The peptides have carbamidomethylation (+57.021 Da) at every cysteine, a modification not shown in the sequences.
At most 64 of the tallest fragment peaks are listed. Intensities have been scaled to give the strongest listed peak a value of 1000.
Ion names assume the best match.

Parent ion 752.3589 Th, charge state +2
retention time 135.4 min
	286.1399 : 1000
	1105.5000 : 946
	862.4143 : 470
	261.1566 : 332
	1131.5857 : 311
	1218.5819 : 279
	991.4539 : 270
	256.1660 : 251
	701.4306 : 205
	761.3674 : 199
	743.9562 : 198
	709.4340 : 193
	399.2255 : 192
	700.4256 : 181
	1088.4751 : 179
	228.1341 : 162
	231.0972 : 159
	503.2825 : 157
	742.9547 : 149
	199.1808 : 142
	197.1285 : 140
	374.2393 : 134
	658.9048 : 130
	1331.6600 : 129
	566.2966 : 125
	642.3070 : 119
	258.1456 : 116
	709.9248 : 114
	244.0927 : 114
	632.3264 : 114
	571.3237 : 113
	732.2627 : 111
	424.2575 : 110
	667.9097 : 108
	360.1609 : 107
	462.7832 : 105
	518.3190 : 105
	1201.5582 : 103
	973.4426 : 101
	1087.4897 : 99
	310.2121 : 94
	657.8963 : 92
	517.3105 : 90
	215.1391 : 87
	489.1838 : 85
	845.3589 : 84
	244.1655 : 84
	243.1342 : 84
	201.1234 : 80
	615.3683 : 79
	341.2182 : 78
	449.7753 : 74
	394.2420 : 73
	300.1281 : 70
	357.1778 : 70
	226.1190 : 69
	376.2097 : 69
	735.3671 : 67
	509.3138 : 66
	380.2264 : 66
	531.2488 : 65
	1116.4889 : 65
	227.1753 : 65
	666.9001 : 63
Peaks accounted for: 286.1399 (b2), 1105.5000 (y9), 862.4143 (y7), 261.1566 (y2), 1218.5819 (y10), 991.4539 (y8), 761.3674 (y6), 399.2255 (b3), 1088.4751 (y9-NH3), 228.1341 (int(LN)), 231.0972 (int(ET)), 503.2825 (y4), 199.1808 (int(LL-CO)), 374.2393 (y3), 1331.6600 (y11), 642.3070 (b5), 258.1456 (a2), 244.0927 (int(NE)), 632.3264 (y5), 1201.5582 (y10-NH3), 973.4426 (y8-H2O), 1087.4897 (y9-H2O), 215.1391 (int(EI-CO)), 489.1838 (int(ETEE)), 243.1342 (int(EI)), 341.2182 (int(LLN)), 357.1778 (int(LNE)), 227.1753 (int(LL))
Sequence: (carb)-ELLNETEEEINK
Posterior probability: 99%
Modified residues: carbamylation on the N-terminus
Molecular formula: C62H102N16O27
Monoisotopic mass: 1502.7100 Da
Precursor error: -4.5 ppm
Protein match: Kinetochore protein NDC80 homolog (NDC80, O14777)
Position in protein: 463-474
Stretches of unproven order: N11-K12

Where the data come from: Sampled organism(s): Homo sapiens. Recorded for this sample: run type: fraction series; material: cell lysate tryptic digest; method: 2D SCX-RP UHPLC-MS/MS, long gradients; fraction: SCX flow-through. Cleaved with trypsin. Tandem mass spectra were obtained by HCD.